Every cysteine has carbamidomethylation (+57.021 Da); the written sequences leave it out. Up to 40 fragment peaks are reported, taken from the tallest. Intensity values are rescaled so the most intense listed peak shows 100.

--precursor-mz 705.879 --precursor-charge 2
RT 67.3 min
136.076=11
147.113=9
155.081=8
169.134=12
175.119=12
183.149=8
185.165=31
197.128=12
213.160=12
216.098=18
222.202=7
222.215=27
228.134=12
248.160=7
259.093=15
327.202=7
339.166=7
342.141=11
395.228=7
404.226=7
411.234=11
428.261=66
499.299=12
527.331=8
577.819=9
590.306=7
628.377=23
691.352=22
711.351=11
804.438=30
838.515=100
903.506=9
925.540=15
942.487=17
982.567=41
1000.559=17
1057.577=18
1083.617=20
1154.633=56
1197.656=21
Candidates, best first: {"GAQPGPVLTWTQR": 0.99}
Modified residues: none
Calculated mass: 1409.7415 Da
Matched intensity: 25%
Bonds covered: 9 of 12
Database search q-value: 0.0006
From protein: non-specific serine/threonine protein kinase (KK1_011009, A0A151TXD2)
Observed mass: 1409.743 Da
Residues the ladder does not order: G1-Q3, T11-Q12
Peak annotations: 1154.633 [y10], 804.438 [y6], 691.352 [y5], 1057.577 [y9], 1000.559 [y8], 175.119 [y1], 577.819 [y10²⁺], 903.506 [y7], 590.306 [y4], 404.226 [y3]
Probably mixed in: VLNTGSPITVPVGR, charge 2, m/z 705.41; its peaks: 213.160 [b2], 327.202 [b3], 428.261 [y4], 527.331 [y5], 628.377 [y6], 838.515 [y8], 982.567 [y10], 1083.617 [y11], 1197.656 [y12]

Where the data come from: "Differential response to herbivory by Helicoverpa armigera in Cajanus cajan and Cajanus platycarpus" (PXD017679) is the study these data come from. The sample comes from Cajanus cajan. Digestion protease: trypsin. Spectra from Q Exactive HF.